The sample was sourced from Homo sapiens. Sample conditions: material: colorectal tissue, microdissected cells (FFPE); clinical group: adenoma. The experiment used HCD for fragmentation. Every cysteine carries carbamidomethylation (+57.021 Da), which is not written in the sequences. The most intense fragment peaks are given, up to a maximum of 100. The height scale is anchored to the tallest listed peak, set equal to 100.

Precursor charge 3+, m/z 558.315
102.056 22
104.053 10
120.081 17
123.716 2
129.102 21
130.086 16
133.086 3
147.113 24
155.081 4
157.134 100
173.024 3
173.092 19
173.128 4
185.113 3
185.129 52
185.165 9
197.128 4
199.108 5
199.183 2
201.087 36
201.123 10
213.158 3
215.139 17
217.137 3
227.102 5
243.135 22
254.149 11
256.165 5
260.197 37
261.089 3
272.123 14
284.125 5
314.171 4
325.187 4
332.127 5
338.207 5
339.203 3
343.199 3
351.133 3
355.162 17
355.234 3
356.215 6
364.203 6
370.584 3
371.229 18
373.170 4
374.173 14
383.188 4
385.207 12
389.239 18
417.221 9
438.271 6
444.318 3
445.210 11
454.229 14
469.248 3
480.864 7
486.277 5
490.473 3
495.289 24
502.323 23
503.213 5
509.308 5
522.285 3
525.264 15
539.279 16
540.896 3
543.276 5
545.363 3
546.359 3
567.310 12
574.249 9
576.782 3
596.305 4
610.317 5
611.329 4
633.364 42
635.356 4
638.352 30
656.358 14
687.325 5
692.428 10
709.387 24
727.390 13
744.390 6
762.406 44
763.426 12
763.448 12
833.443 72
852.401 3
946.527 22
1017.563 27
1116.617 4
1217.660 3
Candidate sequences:
1) ALAEATVALAEMLELK, very likely, 90%
Modified residues: none | Chemical formula: C74H129N17O24S | Calculated mass: 1671.9117 Da | Cleavages seen: 12 of 15 | Species: Homo sapiens | Observed mass: 1671.923 Da | Order not fixed by the main ion series: A1-L2, A5-V7
Peak annotations: 157.13 -> a2+, 833.44 -> y7+, 185.13 -> b2+, 762.41 -> y6+, 633.36 -> y5+, 260.20 -> y2+, 201.09 -> int. AE, 638.35 -> b7-H2O+, 1017.56 -> y9+, 147.11 -> y1+, 709.39 -> y13++, 502.32 -> y4+, 946.53 -> y8+, 243.14 -> int. LE, 102.06 -> E immonium, 129.10 -> y1-H2O+, 173.09 -> int. AT, 371.23 -> y3-H2O+, 389.24 -> y3+, 215.14 -> int. LE-CO, 539.28 -> b6-H2O+, 130.09 -> y1-NH3+, 656.36 -> b7+, 272.12 -> int. AEA, 374.17 -> int. EML, 727.39 -> b8+, 385.21 -> b4+, 445.21 -> int. LAEM, 201.12 -> int. TV, 104.05 -> M immonium, 417.22 -> y7++, 744.39 -> y6-H2O+, 356.22 -> int. LEL, 332.13 -> int. AEM, 503.21 -> int. EMLE, 338.21 -> int. LEL-H2O, 256.17 -> b3+, 314.17 -> int. LAE, 155.08 -> int. AT-H2O, 373.17 -> int. AEAT, 173.13 -> int. TV-CO, 343.20 -> int. ATVA, 355.23 -> int. VALA, 261.09 -> int. EM